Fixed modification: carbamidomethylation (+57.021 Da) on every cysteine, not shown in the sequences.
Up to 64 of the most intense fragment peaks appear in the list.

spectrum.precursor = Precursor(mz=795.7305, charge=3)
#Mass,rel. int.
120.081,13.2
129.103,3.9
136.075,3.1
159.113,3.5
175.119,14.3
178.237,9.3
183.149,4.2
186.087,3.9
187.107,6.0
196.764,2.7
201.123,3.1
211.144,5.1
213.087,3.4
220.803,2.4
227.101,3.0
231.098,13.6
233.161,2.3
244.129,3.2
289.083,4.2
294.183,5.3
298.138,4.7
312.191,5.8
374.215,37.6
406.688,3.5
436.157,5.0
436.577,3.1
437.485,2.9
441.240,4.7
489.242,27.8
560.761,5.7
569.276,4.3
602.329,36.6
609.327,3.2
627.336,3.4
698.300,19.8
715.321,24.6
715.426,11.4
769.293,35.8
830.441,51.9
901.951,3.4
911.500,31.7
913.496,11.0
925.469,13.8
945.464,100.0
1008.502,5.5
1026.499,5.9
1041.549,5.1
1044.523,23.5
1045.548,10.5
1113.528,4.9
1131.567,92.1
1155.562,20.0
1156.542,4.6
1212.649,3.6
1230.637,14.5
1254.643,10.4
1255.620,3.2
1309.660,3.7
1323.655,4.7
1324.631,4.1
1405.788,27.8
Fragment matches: internal VS-CO = 159.113; y1 = 175.119; internal LP-CO = 183.149; internal VS = 187.107; internal LP = 211.144; internal TE-H2O = 213.087; b2-NH3 = 227.101; internal TE = 231.098; b2 = 244.129; internal PLT-H2O = 294.183; internal PLT = 312.191; y3 = 374.215; b7^2 = 406.688; y4 = 489.242; b10-H2O^2 = 569.276; y5 = 602.329; internal PLTEVS = 627.336; b6-NH3 = 698.300; b6 = 715.321; y7 = 830.441; b8 = 925.469; y8 = 945.464; b9-H2O = 1008.502; b9 = 1026.499; y9 = 1044.523; y10 = 1131.567; b10 = 1155.562; y11 = 1230.637; b11 = 1254.643; b12-H2O = 1323.655; b12-NH3 = 1324.631
Peptide matches: {"DKEDNLPLTEVSVDDILDAQR": 0.99}
Molecular formula: C100H165N27O40
Theoretical neutral mass: 2384.1707 Da
Intensity explained: 71%
Precursor neutral mass: 2384.170 Da
Order taken from the database: D1-K2, E3-L6, D15-I16, A19-Q20

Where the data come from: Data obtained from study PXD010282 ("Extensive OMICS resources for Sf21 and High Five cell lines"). The study's record names Spodoptera frugiperda and Trichoplusia ni. Conditions of this sample: strain: High Five; material: cells; extract: tryptic peptides, high pH reversed-phase prefractionated; method: MaxQuant Andromeda peak list, HCD FTMS. For digestion, trypsin was used. These are deconvoluted peaks, so an ion of higher charge, the precursor included, can appear at its 1+ m/z.